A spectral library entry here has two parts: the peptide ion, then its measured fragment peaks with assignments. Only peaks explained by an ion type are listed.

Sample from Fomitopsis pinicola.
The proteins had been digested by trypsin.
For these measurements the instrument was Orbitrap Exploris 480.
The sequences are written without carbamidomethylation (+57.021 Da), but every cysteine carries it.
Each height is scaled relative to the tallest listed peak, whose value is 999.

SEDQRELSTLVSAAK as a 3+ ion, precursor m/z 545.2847
129.102	384	y1-H2O+
130.087	136	y1-NH3+
147.113	402	y1+
189.087	999	a2+
200.139	92	y2-H2O+
201.124	207	y2-NH3+
215.140	73	int(TL)
217.081	461	b2+
218.149	292	y2+
258.145	62	int(VSA)
272.162	109	y3-NH3+
289.187	129	y3+
373.158	76	b6++
376.220	421	y4+
475.287	459	y5+
529.238	150	int(EDQR)
588.371	210	y6+
651.884	256	y12++
689.422	222	y7+
709.384	401	y13++
745.312	238	b6+
765.409	80	y14-NH3++
773.912	101	y14++
776.454	273	y8+
858.399	175	b7+
Assignment confidence: confident, 99%